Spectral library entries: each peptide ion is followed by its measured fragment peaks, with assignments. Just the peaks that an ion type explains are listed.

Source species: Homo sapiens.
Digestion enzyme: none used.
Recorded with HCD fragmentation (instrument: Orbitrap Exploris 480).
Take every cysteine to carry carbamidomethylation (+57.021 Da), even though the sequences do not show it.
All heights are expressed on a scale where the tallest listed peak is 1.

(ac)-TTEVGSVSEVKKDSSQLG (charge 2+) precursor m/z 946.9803
203.103,0.06 (internal TE-CO)
213.087,0.17 (internal TE-H2O)
216.099,0.06 (internal SQ)
217.081,0.07 (internal SE)
227.103,0.47 (b(2)-H2O)
231.098,0.34 (internal TE)
245.114,0.07 (b(2))
346.162,0.07 (a(3))
356.147,0.63 (b(3)-H2O)
374.157,1.00 (b(3))
473.225,0.51 (b(4))
530.246,0.22 (b(5))
599.267,0.18 (b(6)-H2O)
617.282,0.08 (b(6))
698.338,0.15 (b(7)-H2O)
710.868,0.09 (y(14)^2)
734.371,0.15 (y(7))
760.402,0.09 (y(15)^2)
760.905,0.10 (y(15)^2+i)
862.463,0.18 (y(8))
937.977,0.06 (p-H2O^2)
938.473,0.15 (p-NH3^2)
961.531,0.12 (y(9))
1090.577,0.08 (y(10))
1177.607,0.37 (y(11))
1276.672,0.10 (y(12))
1345.688,0.14 (y(13)-H2O)
1346.700,0.14 (y(13)-H2O+i)
1363.706,0.09 (y(13))
1364.713,0.09 (y(13)+i)
1403.709,0.09 (y(14)-NH3)
1420.734,0.41 (y(14))
1519.794,0.09 (y(15))
1520.804,0.11 (y(15)+i)
Confidence in the match: almost certain

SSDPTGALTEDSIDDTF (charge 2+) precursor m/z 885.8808
120.081,0.63 (imm F)
157.061,0.17 (b(2)-H2O)
166.087,0.71 (y(1))
171.113,0.19 (internal PT-CO)
173.129,0.12 (internal SI-CO)
181.097,0.13 (internal PT-H2O)
189.088,0.20 (internal DT-CO)
199.108,0.29 (internal PT)
201.124,0.15 (internal SI)
203.066,0.17 (internal SD)
217.082,0.44 (internal DT)
231.062,0.29 (internal DD)
231.098,0.14 (internal TE)
249.124,0.25 (y(2)-H2O)
256.130,0.16 (internal PTG)
267.134,0.72 (y(2))
272.088,0.29 (b(3)-H2O)
290.099,0.22 (b(3))
314.098,0.21 (internal EDS-H2O)
327.167,0.41 (internal PTGA)
332.109,0.47 (internal EDS)
344.145,0.12 (internal IDD)
346.125,0.18 (internal TED)
364.151,0.13 (y(3)-H2O)
431.180,0.18 (internal DSID)
433.155,0.16 (internal TEDS)
440.251,0.31 (internal PTGAL)
445.194,0.15 (internal EDSI)
479.178,0.29 (y(4)-H2O)
488.199,0.12 (b(5))
527.211,0.12 (b(6)-H2O)
545.221,0.12 (b(6))
598.244,0.37 (b(7)-H2O)
616.256,1.00 (b(7))
711.329,0.24 (b(8)-H2O)
729.341,0.80 (b(8))
812.372,0.15 (b(9)-H2O)
830.393,0.21 (b(9))
941.416,0.14 (b(10)-H2O)
1143.477,0.16 (b(12)-H2O)
1161.490,0.16 (b(12))
Confidence in the match: almost certain

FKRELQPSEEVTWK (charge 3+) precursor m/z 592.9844
120.081,0.58 (imm F)
129.102,1.00 (y(1)-H2O)
130.086,0.14 (y(1)-NH3)
147.113,0.18 (y(1))
157.097,0.06 (internal PS-CO)
159.092,0.21 (imm W)
185.092,0.06 (internal PS)
226.119,0.08 (internal QP)
314.133,0.04 (internal PSE)
333.193,0.16 (y(2))
337.704,0.05 (b(5)^2)
392.726,0.04 (b(6)-H2O^2)
393.220,0.19 (b(6)-NH3^2)
401.732,0.10 (b(6)^2)
434.240,0.19 (y(3))
443.175,0.09 (internal PSEE)
450.258,0.07 (b(7)^2)
488.243,0.25 (y(8)^2)
493.776,0.04 (b(8)^2)
533.310,0.12 (y(4))
561.315,0.05 (b(4))
587.302,0.09 (p-NH3^3)
614.306,0.04 (b(10)-NH3^2)
622.814,0.07 (b(10)^2)
643.295,0.06 (internal PSEEVT)
646.408,0.06 (a(5))
662.352,0.12 (y(5))
672.347,0.15 (b(11)^2)
674.400,0.11 (b(5))
751.391,0.04 (y(12)^2)
774.468,0.08 (a(6))
791.392,0.16 (y(6))
802.459,0.44 (b(6))
815.436,0.04 (y(13)^2)
860.413,0.04 (y(7)-H2O)
878.425,0.27 (y(7))
957.467,0.07 (y(8)-H2O)
975.479,0.52 (y(8))
Confidence in the match: almost certain